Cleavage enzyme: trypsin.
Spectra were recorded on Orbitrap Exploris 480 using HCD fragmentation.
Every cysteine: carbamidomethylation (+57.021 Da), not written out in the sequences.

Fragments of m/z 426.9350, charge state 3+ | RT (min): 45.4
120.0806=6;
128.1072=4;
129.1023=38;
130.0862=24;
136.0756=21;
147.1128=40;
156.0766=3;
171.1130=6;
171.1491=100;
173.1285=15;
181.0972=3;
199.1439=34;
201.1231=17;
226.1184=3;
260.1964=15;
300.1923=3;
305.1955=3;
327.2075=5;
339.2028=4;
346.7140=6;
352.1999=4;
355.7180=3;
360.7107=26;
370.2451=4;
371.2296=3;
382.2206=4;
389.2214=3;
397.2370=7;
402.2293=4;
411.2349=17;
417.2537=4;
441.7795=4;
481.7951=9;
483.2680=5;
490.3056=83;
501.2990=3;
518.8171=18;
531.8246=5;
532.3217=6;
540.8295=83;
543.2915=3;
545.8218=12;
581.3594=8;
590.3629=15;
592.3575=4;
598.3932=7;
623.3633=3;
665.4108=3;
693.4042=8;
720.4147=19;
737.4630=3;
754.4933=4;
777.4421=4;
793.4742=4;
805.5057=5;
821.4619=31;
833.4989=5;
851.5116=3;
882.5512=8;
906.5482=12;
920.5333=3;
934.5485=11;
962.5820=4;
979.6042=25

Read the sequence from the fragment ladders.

The precursor is at m/z 426.9350, its charge is 3+, and its neutral mass is 1277.783 Da.

Series: y; read from: C-terminus; start: water plus a proton (19.018):
y1 147.1128: +128.0950 = K
y2 260.1964: +113.0836 = L/I
y ion 598.3932: +338.1968 = an unassigned stretch
y ion 754.4933: +156.1001 = R
y ion 882.5512: +128.0579 = Q
y ion 979.6042: +97.0530 = P
How far from the last y ion to MH+? 299.19 = an unassigned stretch

b-ion series, N-terminus onward, starting at 1.007 (a proton):
b2 199.1439: +198.1366 = possibly V + V
b3 300.1923: +101.0484 = T

Result: <198.1366>TPQR<338.1968>LK, incomplete where a mass is shown. L stands for leucine or isoleucine, which have the same mass.

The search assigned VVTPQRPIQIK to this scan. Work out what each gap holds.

198.1366 = VV (calculated 198.137)
338.1968 = PIQ (calculated 338.195)
Whole peptide: calculated 1277.782 Da, measured 1277.783.

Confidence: very strong, 99%
Labelled peaks:
y1-H2O	129.1023
y1-NH3	130.0862
y1	147.1128
a2	171.1491
internal VT-CO	173.1285
b2	199.1439
internal VT	201.1231
internal PQ	226.1184
y2	260.1964
b3	300.1923
y8+++	327.2075
internal PIQ	339.2028
y3-H2O	370.2451
y3-NH3	371.2296
internal PQR	382.2206
y7++	441.7795
y8-NH3++	481.7951
internal TPQR	483.2680
y8++	490.3056
b9-H2O++	501.2990
y9-H2O++	531.8246
y9-NH3++	532.3217
y9++	540.8295
y5-NH3	581.3594
y10++	590.3629
internal PQRPI	592.3575
y5	598.3932
internal PQRPIQ	720.4147
y6-NH3	737.4630
y6	754.4933
y7	882.5512
y8-NH3	962.5820
y8	979.6042